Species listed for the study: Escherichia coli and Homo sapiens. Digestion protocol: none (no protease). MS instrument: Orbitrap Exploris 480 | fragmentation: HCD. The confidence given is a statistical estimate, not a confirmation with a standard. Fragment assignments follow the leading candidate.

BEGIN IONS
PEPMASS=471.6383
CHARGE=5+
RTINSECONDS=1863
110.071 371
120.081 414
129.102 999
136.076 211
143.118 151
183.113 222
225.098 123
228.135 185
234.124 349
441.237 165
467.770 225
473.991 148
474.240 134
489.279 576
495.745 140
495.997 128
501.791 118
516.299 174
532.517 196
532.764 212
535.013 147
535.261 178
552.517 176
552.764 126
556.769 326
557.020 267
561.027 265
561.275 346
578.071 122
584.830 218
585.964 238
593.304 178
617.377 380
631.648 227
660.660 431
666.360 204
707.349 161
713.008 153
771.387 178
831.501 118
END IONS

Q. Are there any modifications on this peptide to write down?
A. No, none.

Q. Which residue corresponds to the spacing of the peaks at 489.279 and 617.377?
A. The gap equals 128.098 and corresponds to lysine (K), which has a residue mass of 128.095.

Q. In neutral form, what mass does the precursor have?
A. In daltons, 2353.155, from (m/z − 1.00728) × 5.

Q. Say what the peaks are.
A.
| m/z | ion |
|---|---|
| 110.07 | H immonium |
| 120.08 | F immonium |
| 136.08 | Y immonium |
| 228.14 | b2 |
| 489.28 | y4 |
| 516.30 | y9(2+) |
| 584.83 | y10(2+) |
| 585.96 | y15(3+) |
| 617.38 | y5 |
| 631.65 | y16(3+) |
| 660.66 | b17(3+) |
| 666.36 | y11(2+) |
| 831.50 | y7 |

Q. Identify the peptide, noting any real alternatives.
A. LNFSHGTHEYHAETIKNVRT (confidence 99%)